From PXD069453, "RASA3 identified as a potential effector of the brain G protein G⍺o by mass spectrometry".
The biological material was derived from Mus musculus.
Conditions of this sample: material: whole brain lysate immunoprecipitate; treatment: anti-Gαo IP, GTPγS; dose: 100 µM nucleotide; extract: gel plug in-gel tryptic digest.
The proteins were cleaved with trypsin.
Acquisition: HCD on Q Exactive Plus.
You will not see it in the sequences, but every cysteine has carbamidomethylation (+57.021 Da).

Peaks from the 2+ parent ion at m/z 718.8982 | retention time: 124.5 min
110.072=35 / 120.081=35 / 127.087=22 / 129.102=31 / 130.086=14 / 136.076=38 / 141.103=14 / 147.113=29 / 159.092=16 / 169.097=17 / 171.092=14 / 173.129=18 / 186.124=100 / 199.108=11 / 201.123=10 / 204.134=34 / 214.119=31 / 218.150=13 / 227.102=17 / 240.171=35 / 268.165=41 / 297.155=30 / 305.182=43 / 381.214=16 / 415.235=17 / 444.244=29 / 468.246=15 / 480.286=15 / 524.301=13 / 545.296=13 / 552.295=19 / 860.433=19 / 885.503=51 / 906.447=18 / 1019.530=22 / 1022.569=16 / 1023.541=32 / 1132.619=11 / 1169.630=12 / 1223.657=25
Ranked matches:
1) [Delta:H(2)C(2)]-QLFHPEQLITGK: 90%
Modified residues: an acetaldehyde adduct on the N-terminus | Precursor mass error: -0.3 ppm | Share of listed intensity explained: 65% | Bonds covered: 8 of 11 | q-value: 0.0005 | Stretches of unproven order: Q1-L2, P5-Q7
Peaks accounted for: 110.072 is imm(H) | 120.081 is imm(F) | 127.087 is a1 | 129.102 is y1-H2O | 130.086 is y1-NH3 | 147.113 is y1 | 186.124 is y2-H2O | 199.108 is PE-CO internal | 204.134 is y2 | 227.102 is PE internal | 240.171 is a2 | 268.165 is b2 | 305.182 is y3 | 415.235 is b3 | 468.246 is PEQL internal | 524.301 is a4 | 552.295 is b4 | 885.503 is y8 | 906.447 is b7 | 1019.530 is b8 | 1022.569 is y9 | 1132.619 is b9 | 1169.630 is y10